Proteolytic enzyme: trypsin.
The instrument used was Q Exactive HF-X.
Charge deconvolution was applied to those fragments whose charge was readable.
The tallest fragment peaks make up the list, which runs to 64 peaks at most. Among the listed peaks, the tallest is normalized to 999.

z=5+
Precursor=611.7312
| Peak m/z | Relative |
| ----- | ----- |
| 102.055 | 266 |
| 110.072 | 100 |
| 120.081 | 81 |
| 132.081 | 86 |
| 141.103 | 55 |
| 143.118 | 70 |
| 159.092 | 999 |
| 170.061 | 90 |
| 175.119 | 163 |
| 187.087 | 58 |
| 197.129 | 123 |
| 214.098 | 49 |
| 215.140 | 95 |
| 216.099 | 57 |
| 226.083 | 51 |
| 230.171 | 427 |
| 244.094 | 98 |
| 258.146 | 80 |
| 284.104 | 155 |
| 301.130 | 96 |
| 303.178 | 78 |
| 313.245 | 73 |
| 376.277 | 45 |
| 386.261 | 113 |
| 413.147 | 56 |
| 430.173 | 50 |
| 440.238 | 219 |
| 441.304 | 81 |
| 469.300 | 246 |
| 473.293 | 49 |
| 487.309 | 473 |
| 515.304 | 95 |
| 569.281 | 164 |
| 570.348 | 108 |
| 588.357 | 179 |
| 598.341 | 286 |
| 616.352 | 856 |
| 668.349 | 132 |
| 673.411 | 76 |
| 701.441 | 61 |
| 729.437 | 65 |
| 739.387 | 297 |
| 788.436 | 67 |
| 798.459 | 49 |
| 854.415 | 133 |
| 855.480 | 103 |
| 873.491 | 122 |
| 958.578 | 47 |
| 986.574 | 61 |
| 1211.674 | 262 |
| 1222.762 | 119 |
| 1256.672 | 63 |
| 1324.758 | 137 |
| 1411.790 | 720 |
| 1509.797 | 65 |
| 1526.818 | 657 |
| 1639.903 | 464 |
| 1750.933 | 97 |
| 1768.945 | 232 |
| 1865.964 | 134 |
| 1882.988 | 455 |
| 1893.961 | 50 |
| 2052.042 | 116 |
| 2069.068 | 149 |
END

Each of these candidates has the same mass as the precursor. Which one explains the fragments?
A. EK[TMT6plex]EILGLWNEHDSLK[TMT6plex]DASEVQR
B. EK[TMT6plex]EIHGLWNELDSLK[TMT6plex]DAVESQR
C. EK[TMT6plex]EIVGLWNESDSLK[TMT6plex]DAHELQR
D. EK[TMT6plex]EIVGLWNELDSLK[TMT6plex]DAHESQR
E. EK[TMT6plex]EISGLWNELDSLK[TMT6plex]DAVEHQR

EK[TMT6plex]EISGLWNELDSLK[TMT6plex]DAVEHQR, listed as E.

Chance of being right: 99%
Peaks accounted for:
a1: 102.055
immonium H: 110.072
immonium W: 159.092
y1: 175.119
internal-NE-CO: 216.099
internal-NE-H2O: 226.083
whole tag: 230.171
internal-NE: 244.094
internal-ISG: 258.146
internal-WN: 301.130
y2: 303.178
internal-WNE: 430.173
y3: 440.238
b2-H2O: 469.300
internal-K[TMT6plex]D: 473.293
b2: 487.309
y4: 569.281
a3: 588.357
b3-H2O: 598.341
b3: 616.352
y5: 668.349
internal-DSLK[TMT6plex]: 673.411
a4: 701.441
b4: 729.437
y6: 739.387
b5-H2O: 798.459
y7: 854.415
b6-H2O: 855.480
b6: 873.491
a7: 958.578
b7: 986.574
y8: 1211.674
y9: 1324.758
y10: 1411.790
y11-NH3: 1509.797
y11: 1526.818
y12: 1639.903
y13-H2O: 1750.933
y13: 1768.945
y14-NH3: 1865.964
y14: 1882.988
y15-NH3: 2052.042
y15: 2069.068